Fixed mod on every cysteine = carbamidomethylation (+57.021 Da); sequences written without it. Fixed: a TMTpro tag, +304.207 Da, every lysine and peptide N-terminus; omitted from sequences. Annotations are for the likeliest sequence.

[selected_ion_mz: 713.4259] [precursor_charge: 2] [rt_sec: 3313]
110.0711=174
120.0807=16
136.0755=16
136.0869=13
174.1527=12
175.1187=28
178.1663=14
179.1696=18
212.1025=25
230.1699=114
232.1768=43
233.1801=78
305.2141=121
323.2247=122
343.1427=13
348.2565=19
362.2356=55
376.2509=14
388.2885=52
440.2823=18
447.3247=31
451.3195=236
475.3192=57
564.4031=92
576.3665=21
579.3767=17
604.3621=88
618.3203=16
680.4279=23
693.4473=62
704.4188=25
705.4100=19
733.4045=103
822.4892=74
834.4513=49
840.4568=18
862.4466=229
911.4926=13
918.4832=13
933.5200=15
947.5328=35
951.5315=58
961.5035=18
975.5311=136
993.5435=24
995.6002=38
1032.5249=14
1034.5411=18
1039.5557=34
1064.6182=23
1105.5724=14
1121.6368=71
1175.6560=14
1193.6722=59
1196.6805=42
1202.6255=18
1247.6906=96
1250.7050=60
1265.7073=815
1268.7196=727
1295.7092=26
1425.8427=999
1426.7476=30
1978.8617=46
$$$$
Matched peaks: 451.3195 -> y1, 564.4031 -> y2, 693.4473 -> y3, 822.4892 -> y4, 951.5315 -> y5, 1064.6182 -> y6, 362.2356 -> b1, 475.3192 -> b2, 604.3621 -> b3, 733.4045 -> b4, 862.4466 -> b5, 975.5311 -> b6, 933.5200 -> y5-H2O, 447.3247 -> a2, 576.3665 -> a3, 705.4100 -> a4, 834.4513 -> a5, 947.5328 -> a6, 704.4188 -> precursor-H2O++, 1425.8427 -> precursor, 305.2141 -> whole tag
Proposed sequence: GLEEELK
Probability: 99%
Not ruled out: none found
Modified residues: only the fixed ones | Intensity explained: 45% | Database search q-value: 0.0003 | Measured neutral mass: 1424.837 Da

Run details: Species: Rattus norvegicus. Proteins were proteolysed with trypsin. Instrument for these spectra: Q Exactive HF.